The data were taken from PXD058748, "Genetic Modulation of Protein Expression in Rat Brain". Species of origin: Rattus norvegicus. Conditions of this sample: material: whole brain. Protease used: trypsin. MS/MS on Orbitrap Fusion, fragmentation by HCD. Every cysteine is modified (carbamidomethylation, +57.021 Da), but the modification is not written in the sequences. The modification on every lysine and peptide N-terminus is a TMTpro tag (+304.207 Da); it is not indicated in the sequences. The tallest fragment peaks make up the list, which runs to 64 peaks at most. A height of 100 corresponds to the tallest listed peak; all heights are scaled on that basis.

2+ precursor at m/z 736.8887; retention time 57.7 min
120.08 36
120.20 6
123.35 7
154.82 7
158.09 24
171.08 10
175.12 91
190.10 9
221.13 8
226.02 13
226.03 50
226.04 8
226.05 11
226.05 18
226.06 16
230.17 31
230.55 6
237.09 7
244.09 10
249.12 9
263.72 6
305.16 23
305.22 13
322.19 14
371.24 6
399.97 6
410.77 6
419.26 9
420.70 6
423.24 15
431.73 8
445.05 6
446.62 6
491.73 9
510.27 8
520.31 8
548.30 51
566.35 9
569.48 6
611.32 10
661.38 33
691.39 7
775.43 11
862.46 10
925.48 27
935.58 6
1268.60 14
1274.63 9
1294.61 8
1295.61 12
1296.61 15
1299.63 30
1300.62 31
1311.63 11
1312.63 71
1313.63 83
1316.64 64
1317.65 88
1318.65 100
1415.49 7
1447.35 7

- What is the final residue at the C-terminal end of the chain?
  The residue is arginine (R).

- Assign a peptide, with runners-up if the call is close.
  NEINSTSTFR - very high

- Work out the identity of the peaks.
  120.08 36 imm F
120.20 6 ?
123.35 7 ?
154.82 7 ?
158.09 24 y1-NH3
171.08 10 ?
175.12 91 y1
190.10 9 ?
221.13 8 ?
226.02 13 ?
226.03 50 ?
226.04 8 ?
226.05 11 ?
226.05 18 ?
226.06 16 ?
230.17 31 ?
230.55 6 ?
237.09 7 ?
244.09 10 ?
249.12 9 ?
263.72 6 ?
305.16 23 y2-NH3
305.22 13 intact tag
322.19 14 y2
371.24 6 ?
399.97 6 ?
410.77 6 ?
419.26 9 b1
420.70 6 ?
423.24 15 y3
431.73 8 ?
445.05 6 ?
446.62 6 ?
491.73 9 ?
510.27 8 y4
520.31 8 a2
548.30 51 b2
566.35 9 ?
569.48 6 ?
611.32 10 y5
661.38 33 b3
691.39 7 ?
775.43 11 b4
862.46 10 b5
925.48 27 y8
935.58 6 ?
1268.60 14 ?
1274.63 9 ?
1294.61 8 ?
1295.61 12 ?
1296.61 15 ?
1299.63 30 ?
1300.62 31 ?
1311.63 11 ?
1312.63 71 ?
1313.63 83 ?
1316.64 64 ?
1317.65 88 ?
1318.65 100 ?
1415.49 7 ?
1447.35 7 ?

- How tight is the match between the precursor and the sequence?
  The mass error is +2.5 ppm, as the calculated m/z is 736.8869.

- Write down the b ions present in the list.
  b1, b2, b3, b4 and b5.

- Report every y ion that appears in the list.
  y1, y2, y3, y4, y5 and y8.